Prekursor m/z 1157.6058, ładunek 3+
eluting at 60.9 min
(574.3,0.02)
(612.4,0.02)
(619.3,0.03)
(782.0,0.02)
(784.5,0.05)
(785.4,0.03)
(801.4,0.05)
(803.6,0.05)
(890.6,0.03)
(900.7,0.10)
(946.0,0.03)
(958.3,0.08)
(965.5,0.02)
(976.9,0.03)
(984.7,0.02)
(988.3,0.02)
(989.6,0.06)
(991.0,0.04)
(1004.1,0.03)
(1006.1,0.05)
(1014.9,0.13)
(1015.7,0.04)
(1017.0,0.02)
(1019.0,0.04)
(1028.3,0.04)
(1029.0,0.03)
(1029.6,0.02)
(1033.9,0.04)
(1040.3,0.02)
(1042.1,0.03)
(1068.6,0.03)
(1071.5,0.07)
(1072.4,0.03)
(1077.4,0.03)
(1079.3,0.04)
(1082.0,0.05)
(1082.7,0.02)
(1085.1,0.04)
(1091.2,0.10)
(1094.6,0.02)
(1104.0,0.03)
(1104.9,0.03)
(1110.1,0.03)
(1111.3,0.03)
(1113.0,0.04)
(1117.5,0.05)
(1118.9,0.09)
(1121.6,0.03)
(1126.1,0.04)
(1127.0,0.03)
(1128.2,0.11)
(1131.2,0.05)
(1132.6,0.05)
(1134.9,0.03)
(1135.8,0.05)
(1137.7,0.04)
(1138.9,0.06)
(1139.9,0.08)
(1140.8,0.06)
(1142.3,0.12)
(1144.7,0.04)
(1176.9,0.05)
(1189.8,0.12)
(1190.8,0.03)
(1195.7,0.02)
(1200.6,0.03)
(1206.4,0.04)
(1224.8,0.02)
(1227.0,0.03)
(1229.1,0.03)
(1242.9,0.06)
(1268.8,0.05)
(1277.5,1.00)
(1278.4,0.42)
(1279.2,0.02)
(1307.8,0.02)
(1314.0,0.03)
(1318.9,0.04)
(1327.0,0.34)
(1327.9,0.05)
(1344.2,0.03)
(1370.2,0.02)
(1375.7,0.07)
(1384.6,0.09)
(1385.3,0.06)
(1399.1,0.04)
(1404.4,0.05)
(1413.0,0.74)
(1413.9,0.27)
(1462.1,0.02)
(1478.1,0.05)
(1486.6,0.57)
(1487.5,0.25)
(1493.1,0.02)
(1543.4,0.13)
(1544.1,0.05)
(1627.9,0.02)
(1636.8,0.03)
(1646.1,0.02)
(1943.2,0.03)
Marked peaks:
y(7)+	803.6
y(9)+ +GE	989.6
y(11)+ +AE	1189.8
y(17)++	958.3
y(18)++ +L	1014.9
y(23)++	1277.5
y(24)++ +V	1327.0
y(25)++ +D	1384.6
y(26)++ +G	1413.0
y(27)++ +F	1486.6
y(30)+++ +GEL	1091.2
b(19)++	1028.3
b(9)-H2O+	900.7
y(10)+ or y(20)-H2O++	1118.9
y(11)+ isotope	1190.8
ID: SIGELFGDVPSDILLNRDLNIAEGEAETTLLR
Estimated confidence: firm
Modifications: none | Elemental formula: C151H248N40O53 | Precursor mass error: +0.4 ppm | Share of listed intensity explained: 46% | Bond coverage: 12 of 31 | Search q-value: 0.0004 | Source protein: Probable glycine dehydrogenase (decarboxylating) subunit 1 (gcvPA, P64217) | Species: Staphylococcus aureus | Observed mass: 3469.796 Da | Residues whose order the peaks leave open: S1-I2, G3-L5, P10-L14, N16-L19, N20-I21, A22-E23, G24-E25, A26-R32

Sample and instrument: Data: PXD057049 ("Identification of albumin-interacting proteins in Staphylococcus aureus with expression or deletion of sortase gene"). The biological material was derived from Staphylococcus aureus. Experimental condition: genotype: srtA deletion; treatment: albumin bait; extract: albumin pull-down. Digestion was done with trypsin. Recorded with CID fragmentation (instrument: LTQ Orbitrap Elite). Fragment masses are of low resolution, good to about 0.5 m/z.